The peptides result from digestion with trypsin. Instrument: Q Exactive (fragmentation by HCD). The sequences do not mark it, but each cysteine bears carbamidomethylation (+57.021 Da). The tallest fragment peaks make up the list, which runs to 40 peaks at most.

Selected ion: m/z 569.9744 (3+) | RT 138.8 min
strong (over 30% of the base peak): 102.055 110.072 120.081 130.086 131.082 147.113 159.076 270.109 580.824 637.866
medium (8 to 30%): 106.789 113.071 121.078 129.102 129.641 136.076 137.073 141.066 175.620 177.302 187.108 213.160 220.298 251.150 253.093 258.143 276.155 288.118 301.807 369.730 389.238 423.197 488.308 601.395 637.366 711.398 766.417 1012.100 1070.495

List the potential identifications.
1) ASEFIHDVAHIVLEK	high, 99%

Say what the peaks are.
  102.055 immonium E
  110.072 immonium H
  120.081 immonium F
  129.102 y1-H2O
  130.086 y1-NH3
  131.082 a2
  141.066 b2-H2O
  147.113 y1
  159.076 b2
  213.160 int. IV
  251.150 int. IH
  253.093 int. HD
  258.143 y2-H2O
  270.109 b3-H2O
  276.155 y2
  288.118 b3
  369.730 y6 2+
  389.238 y3
  423.197 int. HDVA
  488.308 y4
  580.824 y10 2+
  601.395 y5
  637.366 y11 2+
  766.417 y13-H2O 2+